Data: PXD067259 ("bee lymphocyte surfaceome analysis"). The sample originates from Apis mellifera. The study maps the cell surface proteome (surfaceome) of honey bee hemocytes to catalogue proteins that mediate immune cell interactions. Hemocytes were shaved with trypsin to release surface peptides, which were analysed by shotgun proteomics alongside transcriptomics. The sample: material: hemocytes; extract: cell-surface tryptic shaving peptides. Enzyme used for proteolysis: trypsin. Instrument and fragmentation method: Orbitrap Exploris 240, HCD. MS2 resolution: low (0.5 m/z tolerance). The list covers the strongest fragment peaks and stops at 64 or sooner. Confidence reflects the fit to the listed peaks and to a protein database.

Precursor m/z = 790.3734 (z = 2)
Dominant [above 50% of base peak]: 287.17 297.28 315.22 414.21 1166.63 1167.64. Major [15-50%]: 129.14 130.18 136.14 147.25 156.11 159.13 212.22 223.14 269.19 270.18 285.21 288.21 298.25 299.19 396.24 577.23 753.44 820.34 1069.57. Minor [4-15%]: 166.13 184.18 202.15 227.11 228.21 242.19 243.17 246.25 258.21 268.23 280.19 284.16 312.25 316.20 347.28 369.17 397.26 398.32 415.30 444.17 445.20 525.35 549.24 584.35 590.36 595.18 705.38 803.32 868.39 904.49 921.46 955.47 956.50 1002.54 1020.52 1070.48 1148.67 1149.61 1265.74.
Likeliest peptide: QWVPNSDYQDTVK
Confidence: 99%
Runners-up: none
Modifications: none
Molecular formula: C70H102N18O24
Calculated monoisotopic mass: 1578.7314 Da
Mass error: +0.5 ppm
Share of listed intensity explained: 59%
Bond coverage: 10 of 12
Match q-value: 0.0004
From protein: Transmembrane emp24 domain-containing protein 5 (409976, A0A7M7TF05)
Protein positions: 88-100
Protein's organism: Apis mellifera
Specificity: one end was not made by the enzyme
Residues whose order the peaks leave open: Q1-W2, Q9-D10
Matched peaks: 147.25 is y1 | 246.25 is y2 | 347.28 is y3 | 590.36 is y5 | 753.44 is y6 | 868.39 is y7 | 955.47 is y8 | 1069.57 is y9 | 1166.63 is y10 | 1265.74 is y11 | 315.22 is b2 | 414.21 is b3 | 129.14 is y1-H2O | 130.18 is y1-NH3 | 228.21 is y2-H2O | 1149.61 is y10-NH3 | 297.28 is b2-H2O | 396.24 is b3-H2O | 287.17 is a2 | 136.14 is immonium Y | 159.13 is immonium W | 415.30 is b3 M+1 | 956.50 is y8 M+1 | 1070.48 is y9 M+1 | 1167.64 is y10 M+1